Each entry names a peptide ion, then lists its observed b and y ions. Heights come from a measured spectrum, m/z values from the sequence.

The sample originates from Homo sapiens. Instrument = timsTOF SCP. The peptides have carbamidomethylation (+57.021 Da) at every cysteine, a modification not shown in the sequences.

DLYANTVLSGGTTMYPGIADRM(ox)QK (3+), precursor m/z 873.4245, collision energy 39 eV
229.12 55 b2
392.18 100 b3
422.21 40 y3
463.22 57 b4
516.27 14 y9^2+
577.26 28 b5
578.31 44 y4
597.80 69 y10^2+
678.31 50 b6
693.33 42 y5
764.37 27 y6
777.38 44 b7
792.88 57 y14^2+
821.39 30 y15^2+
864.91 78 y16^2+
890.46 37 b8
921.45 50 y17^2+
970.98 60 y18^2+
977.49 32 b9
1021.51 69 y19^2+
1031.53 90 y9
1078.53 72 y20^2+
1114.05 43 y21^2+
1194.59 45 y10
1195.58 33 y22^2+

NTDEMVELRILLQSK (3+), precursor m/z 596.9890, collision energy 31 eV
475.29 31 y4
485.82 57 y8^2+
550.35 100 y9^2+
588.37 38 y5
599.88 73 y10^2+
665.40 66 y11^2+
701.46 52 y6
729.92 62 y12^2+
787.43 68 y13^2+
837.96 66 y14^2+
970.64 15 y8

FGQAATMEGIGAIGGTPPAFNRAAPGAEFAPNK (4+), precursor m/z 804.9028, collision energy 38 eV
358.21 52 y3
429.25 8 y4
475.23 48 b5
576.28 21 b6
705.36 62 y6
829.43 73 y16^2+
877.95 100 y17^2+
985.50 56 y20^2+
1006.47 64 b10

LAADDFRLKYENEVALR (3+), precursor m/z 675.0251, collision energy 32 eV
359.24 83 y3
458.31 59 y4
497.25 60 y8^2+
587.35 40 y5
701.39 52 y6
769.43 78 y12^2+
783.38 78 b13^2+
826.94 83 y13^2+
830.44 32 y7
884.45 100 y14^2+
919.97 61 y15^2+
955.49 38 y16^2+

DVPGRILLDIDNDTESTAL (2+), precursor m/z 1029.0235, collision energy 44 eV
304.19 75 y3
312.16 58 b3
391.22 72 y4
520.26 87 y5
525.28 100 b5
621.31 70 y6
638.36 76 b6
736.34 83 y7
751.45 23 b7
850.38 55 y8
864.53 84 b8
965.41 80 y9
979.56 56 b9
1078.49 70 y10
1092.64 39 b10
1207.67 32 b11
1306.60 48 y12
1419.68 18 y13
1436.74 8 b13